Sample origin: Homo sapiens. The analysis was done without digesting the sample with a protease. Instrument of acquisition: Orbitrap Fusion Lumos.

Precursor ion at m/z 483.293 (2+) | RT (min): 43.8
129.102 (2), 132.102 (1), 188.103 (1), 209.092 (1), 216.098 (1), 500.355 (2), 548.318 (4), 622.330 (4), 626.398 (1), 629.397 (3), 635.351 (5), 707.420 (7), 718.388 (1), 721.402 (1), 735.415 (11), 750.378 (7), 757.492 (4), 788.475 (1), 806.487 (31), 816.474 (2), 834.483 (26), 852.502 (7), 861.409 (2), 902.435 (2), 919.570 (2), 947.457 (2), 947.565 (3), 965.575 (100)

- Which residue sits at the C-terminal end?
  Leucine or isoleucine, L/I.

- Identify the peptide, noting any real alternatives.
  (pyro)-QPKERLVL
Estimated confidence: 99%
Next best: none close

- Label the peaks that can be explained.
  132.102 is y1, 209.092 is b2, 500.355 is y4, 622.330 is b5, 629.397 is y5, 707.420 is a6, 718.388 is b6-NH3, 735.415 is b6, 757.492 is y6, 806.487 is a7, 816.474 is b7-H2O, 834.483 is b7, 965.575 is precursor

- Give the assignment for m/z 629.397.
  The ion observed at m/z 629.397 is y5. It represents the last 5 residues (ERLVL), charge 1+.

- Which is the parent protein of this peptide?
  PX domain-containing protein kinase-like protein (PXK, Q7Z7A4), residues 171 to 178.

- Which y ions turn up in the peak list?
  y1, y4, y5 and y6.